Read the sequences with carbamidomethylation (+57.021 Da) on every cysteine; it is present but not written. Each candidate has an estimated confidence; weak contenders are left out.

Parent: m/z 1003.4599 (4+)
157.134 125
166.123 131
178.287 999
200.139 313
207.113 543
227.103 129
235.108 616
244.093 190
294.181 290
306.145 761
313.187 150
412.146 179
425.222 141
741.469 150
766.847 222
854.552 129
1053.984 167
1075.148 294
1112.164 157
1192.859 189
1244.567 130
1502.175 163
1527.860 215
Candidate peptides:
1. AYALQDQGYDTVEANHQLGFAADERDFTLCADMFK (60%)
What each peak is:
207.113	a(2)
235.108	b(2)
244.093	int QD
294.181	y(2)
306.145	b(3)
313.187	int ALQ
425.222	y(3)
766.847	y(12)(2+)
1053.984	y(18)(2+)

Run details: The sample under study is from Escherichia coli. Sample conditions: run type: fraction series; strain: K12; material: affinity pull-down eluate from cell lysate; genotype: SPA-tagged nusG; treatment: anti-FLAG pull-down, bait NusG; extract: sulfo-SDA crosslinked tryptic peptides, peptide size exclusion fraction; fraction: SEC fraction 06. Protease for the digest: trypsin. Mass spectrometer used: Orbitrap Fusion Lumos.